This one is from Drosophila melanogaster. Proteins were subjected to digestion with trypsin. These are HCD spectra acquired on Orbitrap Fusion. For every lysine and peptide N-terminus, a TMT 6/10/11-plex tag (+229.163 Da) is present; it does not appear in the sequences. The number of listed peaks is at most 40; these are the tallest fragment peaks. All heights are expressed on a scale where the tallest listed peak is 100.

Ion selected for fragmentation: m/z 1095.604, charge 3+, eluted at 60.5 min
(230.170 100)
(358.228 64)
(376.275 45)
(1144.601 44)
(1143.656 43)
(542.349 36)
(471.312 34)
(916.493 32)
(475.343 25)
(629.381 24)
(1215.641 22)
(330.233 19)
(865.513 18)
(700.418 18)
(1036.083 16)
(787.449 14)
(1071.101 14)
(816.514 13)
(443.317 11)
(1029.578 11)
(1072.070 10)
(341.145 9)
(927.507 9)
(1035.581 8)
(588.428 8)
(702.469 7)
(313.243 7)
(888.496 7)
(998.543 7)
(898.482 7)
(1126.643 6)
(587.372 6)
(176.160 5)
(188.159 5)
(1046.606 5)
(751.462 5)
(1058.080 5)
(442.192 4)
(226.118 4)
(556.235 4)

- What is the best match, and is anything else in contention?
  QIASASEIDAPQDTQKPTENNIVK
Reliability: very high

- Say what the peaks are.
  - tag ion, 230.170
- b1+, 358.228
- y1+, 376.275
- b9+, 1144.601
- y8+, 1143.656
- b3+, 542.349
- b2+, 471.312
- b7+, 916.493
- y2+, 475.343
- b4+, 629.381
- b10+, 1215.641
- a1+, 330.233
- y11++, 865.513
- b5+, 700.418
- y14++ 13C, 1036.083
- b6+, 787.449
- y15++, 1071.101
- y5+, 816.514
- a2+, 443.317
- b8+, 1029.578
- PQD internal, 341.145
- PQDTQK internal, 927.507
- y14++, 1035.581
- y3+, 588.428
- y4+, 702.469
- a7+, 888.496
- b7-H2O+, 898.482
- TQK internal, 587.372
- y7+, 1046.606
- PQDT internal, 442.192
- PQ internal, 226.118
- PTENN internal, 556.235

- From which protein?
  RE33981p (anon-EST:Posey268, Q9W5T4), residues 576 to 599.

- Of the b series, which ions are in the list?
  b1, b2, b3, b4, b5, b6, b7, b8, b9 and b10.